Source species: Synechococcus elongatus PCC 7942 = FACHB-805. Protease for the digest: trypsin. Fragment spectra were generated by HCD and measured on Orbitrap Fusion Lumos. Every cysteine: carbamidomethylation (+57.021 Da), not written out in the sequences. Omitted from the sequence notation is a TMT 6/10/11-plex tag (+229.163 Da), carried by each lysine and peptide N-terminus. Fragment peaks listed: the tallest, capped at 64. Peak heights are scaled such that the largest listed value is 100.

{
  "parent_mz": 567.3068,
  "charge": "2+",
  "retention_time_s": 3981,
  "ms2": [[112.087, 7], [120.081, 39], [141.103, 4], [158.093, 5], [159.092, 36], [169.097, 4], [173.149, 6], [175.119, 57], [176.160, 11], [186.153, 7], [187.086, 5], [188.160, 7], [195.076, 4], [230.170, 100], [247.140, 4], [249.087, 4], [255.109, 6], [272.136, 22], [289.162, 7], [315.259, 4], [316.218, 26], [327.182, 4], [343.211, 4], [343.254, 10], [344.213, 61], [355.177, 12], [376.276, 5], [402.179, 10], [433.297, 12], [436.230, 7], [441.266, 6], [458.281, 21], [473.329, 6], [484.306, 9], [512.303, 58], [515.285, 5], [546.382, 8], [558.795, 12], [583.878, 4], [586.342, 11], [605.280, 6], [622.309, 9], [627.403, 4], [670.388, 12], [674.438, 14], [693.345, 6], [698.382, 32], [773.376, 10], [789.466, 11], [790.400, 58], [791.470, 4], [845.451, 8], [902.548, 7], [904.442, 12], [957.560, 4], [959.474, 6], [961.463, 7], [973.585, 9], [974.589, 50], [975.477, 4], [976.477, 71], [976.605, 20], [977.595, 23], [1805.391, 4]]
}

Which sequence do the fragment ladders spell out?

With a charge of 2+, the precursor at m/z 567.3068 amounts to 1132.599 Da as a neutral molecule.

y series read C-terminus first; origin at water plus a proton (19.018):
y1 175.119: +156.101 = R
y2 289.162: +114.043 = N
y3 436.230: +147.068 = F
y4 622.309: +186.079 = W
y5 693.345: +71.036 = A
y6 790.400: +97.055 = P
What remains between the final y ion and the whole peptide (MH+)? 343.21 = N with the terminal +229.16

The b series goes from the N-terminus, and its starting value is a proton (1.007):
b1 344.213: +343.206 = N with the terminal +229.16
b2 441.266: +97.053 = P
b3 512.303: +71.037 = A
b4 698.382: +186.079 = W
b5 845.451: +147.069 = F
From the final b ion to the full peptide (MH+, water subtracted): 270.14 = possibly N + R

The peptide NPAWFNR is the match, with a theoretical mass of 1132.598 Da.

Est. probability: 0.99
Fragment annotation: 112.087 (imm(R-NH3)); 120.081 (imm(F)); 141.103 (internal PA-CO); 158.093 (y1-NH3); 159.092 (imm(W)); 169.097 (internal PA); 175.119 (y1); 230.170 (intact tag); 272.136 (y2-NH3); 289.162 (y2); 316.218 (a1); 344.213 (b1); 355.177 (internal PAW); 436.230 (y3); 441.266 (b2); 484.306 (a3); 512.303 (b3); 558.795 (precursor-NH3²⁺); 605.280 (y4-NH3); 622.309 (y4); 670.388 (a4); 693.345 (y5); 698.382 (b4); 773.376 (y6-NH3); 790.400 (y6); 845.451 (b5)